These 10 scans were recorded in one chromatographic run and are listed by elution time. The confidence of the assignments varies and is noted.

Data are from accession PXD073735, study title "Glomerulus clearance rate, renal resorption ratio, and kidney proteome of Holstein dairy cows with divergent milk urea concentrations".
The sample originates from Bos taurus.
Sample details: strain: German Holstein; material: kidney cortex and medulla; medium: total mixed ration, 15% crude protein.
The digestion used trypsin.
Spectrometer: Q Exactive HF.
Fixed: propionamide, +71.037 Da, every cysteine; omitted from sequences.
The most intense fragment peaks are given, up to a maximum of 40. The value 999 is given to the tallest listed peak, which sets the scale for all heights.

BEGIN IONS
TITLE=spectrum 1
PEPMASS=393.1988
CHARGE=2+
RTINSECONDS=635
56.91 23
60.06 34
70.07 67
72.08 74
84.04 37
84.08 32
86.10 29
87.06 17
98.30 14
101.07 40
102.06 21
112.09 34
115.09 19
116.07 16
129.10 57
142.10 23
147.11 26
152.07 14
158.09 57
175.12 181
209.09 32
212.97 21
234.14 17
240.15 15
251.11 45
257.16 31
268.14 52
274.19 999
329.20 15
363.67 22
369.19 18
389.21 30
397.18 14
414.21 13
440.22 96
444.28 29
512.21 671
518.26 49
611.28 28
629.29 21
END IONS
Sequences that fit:
- TGSHEVR - 35%
Identified fragments: 72.08 Imm-V, 84.04 Imm-E-18, 102.06 Imm-E, 112.09 Imm-R-17, 158.09 y(1)-17, 175.12 y(1), 257.16 y(2)-17, 274.19 y(2), 512.21 b(5), 611.28 b(6)

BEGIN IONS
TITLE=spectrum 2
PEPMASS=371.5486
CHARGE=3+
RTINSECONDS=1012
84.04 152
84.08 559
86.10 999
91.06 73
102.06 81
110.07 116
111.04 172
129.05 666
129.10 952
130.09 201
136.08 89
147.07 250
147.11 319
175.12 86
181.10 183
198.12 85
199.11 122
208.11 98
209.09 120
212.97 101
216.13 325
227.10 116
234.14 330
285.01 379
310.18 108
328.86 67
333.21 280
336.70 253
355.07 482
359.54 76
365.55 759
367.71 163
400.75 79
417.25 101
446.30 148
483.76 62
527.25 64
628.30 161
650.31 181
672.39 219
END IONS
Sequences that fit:
- QPSKPEIVSK - 99%
Identified fragments: 84.04 Imm-E-18, 84.08 Imm-K-17, 86.10 Imm-L/I, 102.06 Imm-E, 129.10 y(1)-18, 130.09 y(1)-17, 147.11 y(1), 198.12 a(2), 199.11 int(PE-28), 208.11 b(2)-18, 209.09 b(2)-17, 216.13 y(2)-18, 227.10 int(PE), 234.14 y(2), 328.86 y(9)^3, 333.21 y(3), 336.70 y(6)^2, 365.55 precursor-18^3, 400.75 y(7)^2, 446.30 y(4), 483.76 b(9)^2, 650.31 b(6)-17, 672.39 y(6)

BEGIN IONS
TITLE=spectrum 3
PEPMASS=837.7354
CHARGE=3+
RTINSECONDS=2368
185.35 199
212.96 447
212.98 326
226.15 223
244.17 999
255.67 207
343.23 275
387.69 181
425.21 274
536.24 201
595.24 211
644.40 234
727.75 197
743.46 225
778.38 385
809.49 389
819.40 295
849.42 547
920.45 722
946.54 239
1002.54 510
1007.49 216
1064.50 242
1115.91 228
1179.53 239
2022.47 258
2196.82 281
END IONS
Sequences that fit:
- RQTYTQAASGDSDQGSDVSLTVPK - 90%
Identified fragments: 226.15 y(2)-18, 244.17 y(2), 343.23 y(3), 425.21 b(7)^2, 644.40 y(6), 743.46 y(7), 778.38 b(6), 849.42 b(7), 920.45 b(8), 1002.54 y(10), 1007.49 b(9), 1064.50 b(10), 1179.53 b(11)

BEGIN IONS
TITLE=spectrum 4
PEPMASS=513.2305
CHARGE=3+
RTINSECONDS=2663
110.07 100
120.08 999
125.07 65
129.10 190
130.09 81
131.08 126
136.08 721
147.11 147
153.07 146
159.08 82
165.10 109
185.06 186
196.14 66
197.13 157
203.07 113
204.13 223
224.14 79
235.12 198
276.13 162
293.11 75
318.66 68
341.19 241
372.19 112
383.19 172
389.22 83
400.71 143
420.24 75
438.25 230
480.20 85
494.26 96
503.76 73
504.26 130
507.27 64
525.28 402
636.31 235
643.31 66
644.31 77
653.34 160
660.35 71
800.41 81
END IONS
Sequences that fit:
- SAYEFSETESM(ox)LK - 90%
Identified fragments: 120.08 Imm-F, 129.10 y(1)-18, 130.09 y(1)-17, 131.08 a(2), 136.08 Imm-Y, 147.11 y(1), 159.08 b(2), 389.22 y(3)-18, 494.26 y(4)

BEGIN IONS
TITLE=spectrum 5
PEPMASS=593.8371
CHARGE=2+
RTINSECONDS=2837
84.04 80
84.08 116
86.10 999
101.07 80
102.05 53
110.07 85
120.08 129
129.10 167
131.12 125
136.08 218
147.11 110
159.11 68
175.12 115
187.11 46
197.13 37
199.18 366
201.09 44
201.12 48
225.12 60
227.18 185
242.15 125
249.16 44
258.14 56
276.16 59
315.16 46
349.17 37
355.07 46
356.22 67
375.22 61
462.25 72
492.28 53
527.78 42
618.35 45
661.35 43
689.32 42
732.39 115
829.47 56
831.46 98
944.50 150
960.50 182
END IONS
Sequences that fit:
- LLEVNGVSVEK - 99%
Identified fragments: 84.04 Imm-E-18, 84.08 Imm-K-17, 86.10 Imm-L/I, 102.05 Imm-E, 129.10 y(1)-18, 147.11 y(1), 159.11 int(VS-28), 187.11 int(VS), 199.18 a(2), 227.18 b(2), 258.14 y(2)-18, 276.16 y(2), 356.22 b(3), 375.22 y(3), 462.25 y(4), 618.35 y(6), 732.39 y(7), 831.46 y(8), 960.50 y(9)

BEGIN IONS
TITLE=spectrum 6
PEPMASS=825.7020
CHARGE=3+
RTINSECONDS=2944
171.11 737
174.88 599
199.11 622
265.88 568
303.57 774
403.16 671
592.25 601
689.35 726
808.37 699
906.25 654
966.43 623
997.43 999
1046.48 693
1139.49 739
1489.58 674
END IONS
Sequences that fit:
- TPNAVDGCHVSCSELMENDIAK - 60%
Identified fragments: 171.11 a(2), 199.11 b(2), 689.35 y(6), 966.43 b(9), 1046.48 y(18)^2

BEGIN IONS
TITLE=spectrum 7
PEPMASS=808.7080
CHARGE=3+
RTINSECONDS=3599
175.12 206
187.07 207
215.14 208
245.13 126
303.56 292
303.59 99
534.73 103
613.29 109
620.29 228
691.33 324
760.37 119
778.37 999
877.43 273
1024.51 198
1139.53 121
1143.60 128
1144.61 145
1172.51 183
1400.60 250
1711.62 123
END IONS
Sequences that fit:
- KFYQAEM(ox)EELDFVSATEQSR - 90%
Identified fragments: 175.12 y(1), 620.29 y(5), 691.33 y(6), 760.37 y(7)-18, 778.37 y(7), 877.43 y(8), 1024.51 y(9), 1139.53 y(10), 1400.60 b(11)

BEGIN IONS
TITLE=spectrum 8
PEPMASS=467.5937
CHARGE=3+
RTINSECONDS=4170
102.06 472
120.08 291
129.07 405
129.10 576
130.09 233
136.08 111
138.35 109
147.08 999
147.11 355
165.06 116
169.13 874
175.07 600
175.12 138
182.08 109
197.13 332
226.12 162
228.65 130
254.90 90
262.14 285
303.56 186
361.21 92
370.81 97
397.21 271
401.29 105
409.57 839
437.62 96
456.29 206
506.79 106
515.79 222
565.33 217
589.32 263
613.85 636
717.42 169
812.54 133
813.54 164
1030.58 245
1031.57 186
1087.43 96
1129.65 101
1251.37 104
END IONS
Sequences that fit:
- SSPVEALKDLVDK - 99%
Identified fragments: 102.06 Imm-E, 129.10 y(1)-18, 130.09 y(1)-17, 147.08 a(2), 147.11 y(1), 169.13 int(PV-28), 175.07 b(2), 197.13 int(PV), 262.14 y(2), 361.21 y(3), 397.21 int(PVEA), 409.57 y(11)^3, 506.79 y(9)-18^2, 515.79 y(9)^2, 565.33 y(10)^2, 589.32 y(5), 613.85 y(11)^2, 717.42 y(6), 1030.58 y(9), 1129.65 y(10)

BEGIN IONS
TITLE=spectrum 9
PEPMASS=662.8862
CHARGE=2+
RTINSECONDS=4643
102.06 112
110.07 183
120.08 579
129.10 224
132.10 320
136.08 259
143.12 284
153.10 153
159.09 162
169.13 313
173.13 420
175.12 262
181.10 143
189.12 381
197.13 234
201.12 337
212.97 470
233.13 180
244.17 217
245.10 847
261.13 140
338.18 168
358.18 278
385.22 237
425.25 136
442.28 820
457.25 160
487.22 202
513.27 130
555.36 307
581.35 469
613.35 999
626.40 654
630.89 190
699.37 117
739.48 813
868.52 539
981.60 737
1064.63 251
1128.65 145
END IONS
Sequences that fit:
- VPM(ox)LELALPGLR - 99%
Identified fragments: 102.06 Imm-E, 169.13 a(2), 175.12 y(1), 197.13 b(2), 233.13 int(M(ox)L-28), 245.10 int(PM(ox)), 261.13 int(M(ox)L), 358.18 int(PM(ox)L), 425.25 y(4)-17, 442.28 y(4), 457.25 b(4), 487.22 int(PM(ox)LE), 555.36 y(5), 613.35 y(11)^2, 626.40 y(6), 630.89 precursor-64^2, 699.37 b(6), 739.48 y(7), 868.52 y(8), 981.60 y(9), 1128.65 y(10)

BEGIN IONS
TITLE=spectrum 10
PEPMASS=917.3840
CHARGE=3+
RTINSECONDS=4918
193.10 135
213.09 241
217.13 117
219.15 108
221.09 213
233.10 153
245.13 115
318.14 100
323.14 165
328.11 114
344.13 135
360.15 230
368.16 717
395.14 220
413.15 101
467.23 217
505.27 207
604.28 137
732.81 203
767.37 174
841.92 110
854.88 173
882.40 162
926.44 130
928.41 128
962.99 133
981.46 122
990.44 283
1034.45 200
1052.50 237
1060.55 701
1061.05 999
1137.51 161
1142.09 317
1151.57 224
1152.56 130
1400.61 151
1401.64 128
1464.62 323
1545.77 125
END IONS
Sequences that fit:
- EMTCFPDFPFPDDFPNFM(ox)HNSK - 90%
Identified fragments: 233.10 a(2), 328.11 int(PDD), 344.13 b(3)-18, 360.15 int(FPD), 604.28 int(PDFPF), 732.81 y(12)^2, 854.88 y(14)^2, 928.41 y(15)^2, 990.44 y(8), 1034.45 y(17)^2, 1137.51 y(9), 1464.62 y(12)